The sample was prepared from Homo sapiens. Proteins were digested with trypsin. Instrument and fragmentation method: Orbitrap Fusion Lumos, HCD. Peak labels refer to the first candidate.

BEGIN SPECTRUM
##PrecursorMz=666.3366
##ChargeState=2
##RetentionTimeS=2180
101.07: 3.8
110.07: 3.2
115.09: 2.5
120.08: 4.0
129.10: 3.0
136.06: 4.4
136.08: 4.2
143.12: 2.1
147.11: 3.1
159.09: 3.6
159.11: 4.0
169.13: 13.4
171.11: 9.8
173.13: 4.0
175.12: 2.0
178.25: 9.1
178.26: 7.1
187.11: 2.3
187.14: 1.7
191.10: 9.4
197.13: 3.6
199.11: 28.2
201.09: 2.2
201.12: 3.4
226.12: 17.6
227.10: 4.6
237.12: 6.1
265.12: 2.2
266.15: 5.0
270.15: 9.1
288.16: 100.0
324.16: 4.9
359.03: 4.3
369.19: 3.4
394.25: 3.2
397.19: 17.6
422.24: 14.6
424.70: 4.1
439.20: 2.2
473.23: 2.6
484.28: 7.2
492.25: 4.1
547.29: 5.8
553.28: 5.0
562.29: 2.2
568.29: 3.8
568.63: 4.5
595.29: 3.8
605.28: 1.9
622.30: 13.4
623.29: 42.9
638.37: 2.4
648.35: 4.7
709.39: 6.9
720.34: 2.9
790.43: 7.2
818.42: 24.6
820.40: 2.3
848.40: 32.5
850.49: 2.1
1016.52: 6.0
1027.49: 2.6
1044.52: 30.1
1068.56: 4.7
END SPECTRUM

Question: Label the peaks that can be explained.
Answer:
- 101.07: immonium Q
- 169.13: int. PV-CO
- 191.10: y2
- 197.13: int. PV
- 199.11: a2
- 226.12: int. PQ
- 227.10: b2
- 266.15: int. PPA
- 270.15: y3-H2O
- 288.16: y3
- 324.16: b3
- 397.19: int. PPAM
- 422.24: int. PQPV
- 484.28: y5
- 492.25: b5
- 595.29: a6
- 605.28: b6-H2O
- 622.30: int. PPAMPQ
- 623.29: b6
- 709.39: y7
- 720.34: b7
- 820.40: a8
- 848.40: b8
- 1016.52: a10
- 1027.49: b10-NH3
- 1044.52: b10

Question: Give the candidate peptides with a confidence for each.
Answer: PEPPAMPQPVPTA [0.99]

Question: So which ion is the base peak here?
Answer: The peak at m/z 288.16 is assigned to y3, which represents the last 3 residues (PTA), charge 1+.

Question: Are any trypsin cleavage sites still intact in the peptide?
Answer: None.